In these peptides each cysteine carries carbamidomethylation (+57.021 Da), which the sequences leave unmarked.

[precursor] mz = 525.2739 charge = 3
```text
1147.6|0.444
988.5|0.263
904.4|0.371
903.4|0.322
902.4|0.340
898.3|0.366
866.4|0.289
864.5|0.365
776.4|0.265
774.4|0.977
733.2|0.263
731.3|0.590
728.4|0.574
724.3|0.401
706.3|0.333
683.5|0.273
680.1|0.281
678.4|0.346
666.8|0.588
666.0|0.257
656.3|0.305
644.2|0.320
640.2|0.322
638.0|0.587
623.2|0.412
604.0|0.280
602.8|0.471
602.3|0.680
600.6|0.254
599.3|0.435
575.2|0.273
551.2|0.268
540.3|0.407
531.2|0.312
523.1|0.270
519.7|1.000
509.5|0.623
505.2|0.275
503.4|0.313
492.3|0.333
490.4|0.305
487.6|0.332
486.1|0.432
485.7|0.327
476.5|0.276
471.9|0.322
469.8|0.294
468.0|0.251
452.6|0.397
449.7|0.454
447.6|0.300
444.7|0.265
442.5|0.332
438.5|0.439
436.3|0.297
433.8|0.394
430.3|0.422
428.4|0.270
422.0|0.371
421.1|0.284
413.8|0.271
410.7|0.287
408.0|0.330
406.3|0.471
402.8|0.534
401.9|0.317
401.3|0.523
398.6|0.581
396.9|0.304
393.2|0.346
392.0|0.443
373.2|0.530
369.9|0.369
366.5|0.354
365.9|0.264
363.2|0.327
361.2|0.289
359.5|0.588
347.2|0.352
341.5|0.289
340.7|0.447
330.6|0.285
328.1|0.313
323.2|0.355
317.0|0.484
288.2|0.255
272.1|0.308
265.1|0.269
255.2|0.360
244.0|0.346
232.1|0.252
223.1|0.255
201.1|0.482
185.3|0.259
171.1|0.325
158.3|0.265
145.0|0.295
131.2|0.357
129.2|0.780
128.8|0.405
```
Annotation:
- 288.2: y2
- 401.3: y3
- 428.4: b4
- 509.5: y8 2+
- 602.3: y10 2+
- 666.8: y11 2+
- 731.3: y12 2+
- 774.4: y6
- 902.4: y7
Best candidate: IKEGEDKEEDILR
Estimated confidence: 99%
Lower-ranked matches: none
Modified residues: none
Molecular formula: C66H112N18O26
Error: +0.2 ppm
Explained intensity: 13%
Bonds covered: 9 of 12
Precursor neutral mass: 1572.800 Da
Order not fixed by the main ion series: E8-D10, L12-R13

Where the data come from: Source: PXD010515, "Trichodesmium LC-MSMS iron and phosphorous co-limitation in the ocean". The origin of the sample is Trichodesmium erythraeum IMS101. The sample: strain: IMS101. Protease for the digest: trypsin. Measurements were performed with Orbitrap Fusion as the instrument. Low-resolution MS/MS; allow 0.5 m/z on fragment masses.